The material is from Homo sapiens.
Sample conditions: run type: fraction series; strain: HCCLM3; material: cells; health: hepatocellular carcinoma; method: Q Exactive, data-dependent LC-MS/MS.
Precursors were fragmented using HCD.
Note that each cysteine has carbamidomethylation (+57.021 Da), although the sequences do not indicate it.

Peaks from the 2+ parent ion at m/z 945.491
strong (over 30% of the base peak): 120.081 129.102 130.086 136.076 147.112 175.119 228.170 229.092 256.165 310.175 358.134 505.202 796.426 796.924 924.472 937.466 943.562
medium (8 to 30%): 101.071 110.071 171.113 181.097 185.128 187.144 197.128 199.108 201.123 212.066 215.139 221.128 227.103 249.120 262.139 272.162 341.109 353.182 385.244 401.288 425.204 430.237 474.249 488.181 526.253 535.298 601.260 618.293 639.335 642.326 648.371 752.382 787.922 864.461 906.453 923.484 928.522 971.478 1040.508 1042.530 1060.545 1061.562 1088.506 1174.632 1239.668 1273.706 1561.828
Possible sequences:
#1 NNEFIVIHNGIITN[Deamidated]YK (prob. 0.99)
Formula: C86H132N22O26 | Calculated mass: 1888.9683 Da | Protein: Glutamine--fructose-6-phosphate aminotransferase [isomerizing] 1 (GFPT1, Q06210) | Protein positions: 115-130 | Species: Homo sapiens | Neutral mass: 1888.967 Da | Residues the ladder does not order: V6-I7, N9-I11
Peak assignments: 147.11 -> y1; 310.18 -> y2; 425.20 -> y3; 526.25 -> y4; 639.34 -> y5; 923.48 -> y8; 1060.55 -> y9; 229.09 -> b2; 358.13 -> b3; 505.20 -> b4; 618.29 -> b5; 129.10 -> y1-H2O; 130.09 -> y1-NH3; 906.45 -> y8-NH3; 1042.53 -> y9-H2O; 212.07 -> b2-NH3; 341.11 -> b3-NH3; 488.18 -> b4-NH3; 601.26 -> b5-NH3; 171.11 -> int(GI); 187.14 -> int(IT-CO); 197.13 -> int(IT-H2O); 215.14 -> int(IT); 385.24 -> int(GIIT); 110.07 -> imm. H; 120.08 -> imm. F; 136.08 -> imm. Y